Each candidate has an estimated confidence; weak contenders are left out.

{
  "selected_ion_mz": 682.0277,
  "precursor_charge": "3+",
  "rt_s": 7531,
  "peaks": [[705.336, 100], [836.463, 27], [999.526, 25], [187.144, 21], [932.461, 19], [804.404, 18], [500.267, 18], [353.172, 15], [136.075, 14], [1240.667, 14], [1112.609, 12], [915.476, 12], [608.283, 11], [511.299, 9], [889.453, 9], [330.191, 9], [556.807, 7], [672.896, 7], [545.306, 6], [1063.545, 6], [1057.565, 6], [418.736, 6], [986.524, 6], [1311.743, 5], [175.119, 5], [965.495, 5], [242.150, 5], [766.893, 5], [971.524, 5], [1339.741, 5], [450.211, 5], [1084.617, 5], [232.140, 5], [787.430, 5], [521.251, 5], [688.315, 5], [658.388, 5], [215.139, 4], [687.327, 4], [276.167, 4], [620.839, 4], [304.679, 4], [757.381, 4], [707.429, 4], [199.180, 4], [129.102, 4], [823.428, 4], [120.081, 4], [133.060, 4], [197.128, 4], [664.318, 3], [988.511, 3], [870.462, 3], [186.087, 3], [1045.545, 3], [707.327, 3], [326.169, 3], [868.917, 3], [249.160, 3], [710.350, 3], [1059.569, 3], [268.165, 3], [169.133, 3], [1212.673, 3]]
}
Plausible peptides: {"SRPGLPVEYLQVPSASMGR": 0.99}
PTMs: none; Theoretical neutral mass: 2043.0571 Da; Mass error: +2.0 ppm; Explained intensity: 70%; Cleavages seen: 12 of 18; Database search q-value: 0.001; Protein match: Diacylglycerol acyltransferase/mycolyltransferase Ag85C (fbpC, P9WQN9); Position in protein: 48-66; Protein's organism: Mycobacterium tuberculosis; Observed mass: 2043.061 Da; Order not shown by the fragments: S1-L5, V7-E8, S16-M17
Interpreted peaks: 705.336 y7+, 836.463 b8+, 999.526 b9+, 932.461 y9+, 804.404 y8+, 500.267 b9++, 353.172 y7++, 136.075 immonium Y, 1240.667 b11+, 1112.609 b10+, 608.283 y6+, 511.299 b5+, 556.807 b10++, 418.736 b8++, 1311.743 a12+, 175.119 y1+, 242.150 internal LQ, 971.524 a9+, 1339.741 b12+, 450.211 y4+, 1084.617 a10+, 232.140 y2+, 521.251 y5+, 688.315 y7-NH3+, 687.327 y7-H2O+, 620.839 b11++, 304.679 b6++, 197.128 internal PV, 1045.545 y10+, 326.169 internal PVE, 710.350 y13-NH3++, 268.165 internal PGL, 169.133 internal PV-CO, 1212.673 a11+

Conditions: Species: Mycobacterium tuberculosis H37Rv. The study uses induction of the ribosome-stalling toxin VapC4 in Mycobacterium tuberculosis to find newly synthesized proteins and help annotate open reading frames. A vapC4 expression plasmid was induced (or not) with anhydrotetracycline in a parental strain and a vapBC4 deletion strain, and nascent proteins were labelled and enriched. Proteolysis: trypsin. Run on Orbitrap Eclipse.